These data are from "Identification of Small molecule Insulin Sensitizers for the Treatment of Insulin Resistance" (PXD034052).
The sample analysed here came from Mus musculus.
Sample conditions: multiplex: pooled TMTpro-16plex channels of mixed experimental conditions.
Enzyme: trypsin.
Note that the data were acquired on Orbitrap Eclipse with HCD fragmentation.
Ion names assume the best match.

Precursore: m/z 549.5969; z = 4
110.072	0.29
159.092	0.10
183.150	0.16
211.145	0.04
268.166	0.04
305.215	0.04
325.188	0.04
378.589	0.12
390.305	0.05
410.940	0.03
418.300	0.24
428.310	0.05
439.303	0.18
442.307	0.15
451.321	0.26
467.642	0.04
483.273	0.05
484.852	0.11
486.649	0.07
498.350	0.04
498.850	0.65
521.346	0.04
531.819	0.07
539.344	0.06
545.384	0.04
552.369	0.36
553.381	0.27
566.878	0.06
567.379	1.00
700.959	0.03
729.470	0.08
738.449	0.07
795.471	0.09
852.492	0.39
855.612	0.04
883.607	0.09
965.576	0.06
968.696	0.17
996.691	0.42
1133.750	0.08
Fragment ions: 110.072 is imm H; 159.092 is imm W; 183.150 is internal PL-CO; 211.145 is internal PL; 268.166 is internal PLG; 305.215 is whole tag; 325.188 is internal PLGG; 378.589 is b7+++; 410.940 is b8+++; 442.307 is b5++; 451.321 is y1; 467.642 is b10+++; 486.649 is b11+++; 498.850 is b6++; 531.819 is y7++; 552.369 is y2; 567.379 is b7++; 700.959 is b10++; 729.470 is b11++; 738.449 is y3; 795.471 is y4; 852.492 is y5; 855.612 is a5; 883.607 is b5; 965.576 is y6; 968.696 is a6; 996.691 is b6; 1133.750 is b7
Best match: (+304.21)-RPVLLLHPLGGWTK(+304.21) (prob. 0.99)
Mods: a TMTpro tag on the N-terminus and a TMTpro tag on K14
Monoisotopic mass: 2194.3600 Da
Error: -0.7 ppm
Share of listed intensity explained: 81%
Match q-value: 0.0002
Organism: Mus musculus
Order taken from the database: R1-L5